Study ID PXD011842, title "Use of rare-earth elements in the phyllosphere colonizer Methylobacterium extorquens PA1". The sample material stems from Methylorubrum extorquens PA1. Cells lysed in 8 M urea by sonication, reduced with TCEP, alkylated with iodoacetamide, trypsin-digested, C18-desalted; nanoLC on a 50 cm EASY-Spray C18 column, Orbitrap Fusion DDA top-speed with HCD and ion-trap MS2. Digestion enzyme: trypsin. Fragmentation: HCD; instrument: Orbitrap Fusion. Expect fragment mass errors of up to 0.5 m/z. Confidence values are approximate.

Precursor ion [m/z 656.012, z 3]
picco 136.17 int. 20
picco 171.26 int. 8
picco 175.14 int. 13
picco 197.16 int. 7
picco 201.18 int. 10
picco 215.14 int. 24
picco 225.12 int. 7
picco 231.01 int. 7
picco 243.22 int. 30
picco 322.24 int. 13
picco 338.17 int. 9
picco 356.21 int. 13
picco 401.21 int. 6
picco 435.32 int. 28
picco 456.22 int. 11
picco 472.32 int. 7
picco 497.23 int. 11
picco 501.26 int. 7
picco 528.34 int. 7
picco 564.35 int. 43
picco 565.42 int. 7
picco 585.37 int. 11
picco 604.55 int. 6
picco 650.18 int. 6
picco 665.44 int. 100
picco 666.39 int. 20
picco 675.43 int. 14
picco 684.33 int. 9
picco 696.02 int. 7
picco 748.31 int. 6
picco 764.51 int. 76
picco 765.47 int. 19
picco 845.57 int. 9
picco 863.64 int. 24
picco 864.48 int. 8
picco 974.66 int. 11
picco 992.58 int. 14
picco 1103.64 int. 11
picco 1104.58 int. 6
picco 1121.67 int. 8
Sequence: ELLYGPTAEEVVTEIFR 99%
Molecular formula: C90H140N20O29
Theoretical neutral mass: 1965.0095 Da
Protein: Proline--tRNA ligase (proS, A9W1L5)
Residues whose order the peaks leave open: E1-L2, Y4-G5, P6-A8
Annotated peaks:
y1 +R 175.14
y2 +F 322.24
y3 +I 435.32
y4 +E 564.35
y5 +T 665.44
y6 +V 764.51
y7 +V 863.64
y8 +E 992.58
y8 2+ 497.23
y9 +E 1121.67
y12 2+ +PTA 696.02
b2 +EL 243.22
b3 +L 356.21
b10 1103.64
b2-H2O 225.12
b4-H2O 501.26
a2 215.14
b8 or y7-H2O 845.57
b9 or y8-H2O 974.66
p-H2O 3+ 650.18
immonium Y 136.17
y4 13C 565.42
y5 13C 666.39
y6 13C 765.47
y7 13C 864.48